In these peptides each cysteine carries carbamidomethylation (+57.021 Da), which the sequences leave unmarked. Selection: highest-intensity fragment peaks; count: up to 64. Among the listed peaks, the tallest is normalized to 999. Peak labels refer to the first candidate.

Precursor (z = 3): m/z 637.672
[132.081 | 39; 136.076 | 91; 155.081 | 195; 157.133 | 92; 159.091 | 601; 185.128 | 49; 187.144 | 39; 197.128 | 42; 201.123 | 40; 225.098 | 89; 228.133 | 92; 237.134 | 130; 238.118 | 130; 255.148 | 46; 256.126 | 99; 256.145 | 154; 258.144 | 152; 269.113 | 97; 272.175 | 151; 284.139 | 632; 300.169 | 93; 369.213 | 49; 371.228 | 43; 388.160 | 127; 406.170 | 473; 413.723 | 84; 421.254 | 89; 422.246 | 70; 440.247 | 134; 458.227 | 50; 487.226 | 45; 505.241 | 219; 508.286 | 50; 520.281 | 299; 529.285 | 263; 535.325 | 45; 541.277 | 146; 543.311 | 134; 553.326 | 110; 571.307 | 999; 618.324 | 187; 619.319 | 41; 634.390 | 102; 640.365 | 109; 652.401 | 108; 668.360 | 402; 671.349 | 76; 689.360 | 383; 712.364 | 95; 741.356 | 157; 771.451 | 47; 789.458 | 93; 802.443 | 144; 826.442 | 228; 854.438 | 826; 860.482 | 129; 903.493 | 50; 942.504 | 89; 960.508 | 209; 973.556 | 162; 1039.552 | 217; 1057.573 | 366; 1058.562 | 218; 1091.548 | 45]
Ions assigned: 571.307 b5, 854.438 b7, 284.139 internal-PW, 159.091 imm(W), 406.170 y3, 668.360 b6, 689.360 y6, 1057.573 y10, 520.281 y10-18(2+), 529.285 y10(2+), 826.442 a7, 505.241 y4, 1039.552 y10-18, 960.508 y9, 155.081 internal-PG, 618.324 y5, 256.145 internal-PW-28, 258.144 b2, 802.443 y7, 543.311 a5, 440.247 internal-PGTLA, 237.134 internal-VH, 388.160 y3-18, 640.365 a6, 269.113 y2, 157.133 internal-AI-28, 136.076 imm(Y), 421.254 internal-AIVH, 225.098 internal-HS, 942.504 y9-18, 671.349 y6-18, 458.227 b4, 903.493 y8, 369.213 internal-PGTL, 185.128 internal-AI, 1091.548 b10-18, 487.226 y4-18
Best hit: KEEAIPWPGTLAIVHSY (confident)
Share of listed intensity explained: 77% | Cleavages seen: 13 of 16 | Protein: PHD finger protein 21A (PHF21A, Q96BD5) | Residues: 539-555 | Measured neutral mass: 1909.994 Da | Order not fixed by the main ion series: K1-E2, E3-A4, S16-Y17

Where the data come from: The sample comes from Homo sapiens. The experiment used HCD for fragmentation.